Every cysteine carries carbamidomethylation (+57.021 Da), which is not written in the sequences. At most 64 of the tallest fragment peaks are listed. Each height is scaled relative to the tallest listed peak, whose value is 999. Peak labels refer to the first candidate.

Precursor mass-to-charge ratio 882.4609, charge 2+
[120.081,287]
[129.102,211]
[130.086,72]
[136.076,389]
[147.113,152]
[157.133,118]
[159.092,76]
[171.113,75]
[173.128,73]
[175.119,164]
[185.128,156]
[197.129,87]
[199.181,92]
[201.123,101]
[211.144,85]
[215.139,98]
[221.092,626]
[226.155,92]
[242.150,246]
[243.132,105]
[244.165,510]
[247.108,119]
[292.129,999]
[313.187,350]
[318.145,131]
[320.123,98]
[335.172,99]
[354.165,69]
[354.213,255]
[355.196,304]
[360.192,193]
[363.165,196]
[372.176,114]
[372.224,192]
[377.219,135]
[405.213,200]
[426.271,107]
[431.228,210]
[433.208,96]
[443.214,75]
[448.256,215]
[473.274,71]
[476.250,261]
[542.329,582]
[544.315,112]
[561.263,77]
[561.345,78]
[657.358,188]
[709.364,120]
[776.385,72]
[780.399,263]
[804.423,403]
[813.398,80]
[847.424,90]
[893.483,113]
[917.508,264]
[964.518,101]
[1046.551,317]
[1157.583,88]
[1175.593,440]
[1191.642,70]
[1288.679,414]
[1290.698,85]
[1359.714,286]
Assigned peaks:
  147.113 y1 +K
  244.165 y2 +P
  372.224 y3 +Q
  542.329 y5 +GI
  657.358 y6 +D
  804.423 y7 +F
  917.508 y8 +I
  1046.551 y9 +E
  1175.593 y10 +Q[Deamidated]
  1288.679 y11 +L
  1359.714 y12 +A
  221.092 b2 +YG
  292.129 b3 +A
  405.213 b4 +L
  476.250 b5 +A
  847.424 b8 +LQ[Deamidated]E
  129.102 y1-H2O
  130.086 y1-NH3
  226.155 y2-H2O
  354.213 y3-H2O
  355.196 y3-NH3
  1157.583 y10-H2O
  377.219 a4
  448.256 a5
  157.133 int AL-CO
  171.113 int GI
  185.128 int AL
  215.139 int LQ[Deamidated]-CO
  242.150 int IQ
  243.132 int LQ[Deamidated]
  313.187 int GALA
  320.123 int FDG
  354.165 int LQ[Deamidated]E-H2O
  372.176 int LQ[Deamidated]E
  433.208 int IFDG
  443.214 int ALQ[Deamidated]E
  120.081 imm F
  136.076 imm Y
Peptide call: YGALALQ[Deamidated]EIFDGIQPK (prob. 99%)
Mods: deamidation on Q7 | Share of listed intensity explained: 76% | Backbone bonds with an ion: 13 of 15 | Protein's organism: Homo sapiens

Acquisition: Organism of origin: Homo sapiens. The digest was prepared with trypsin. Fragmentation | HCD.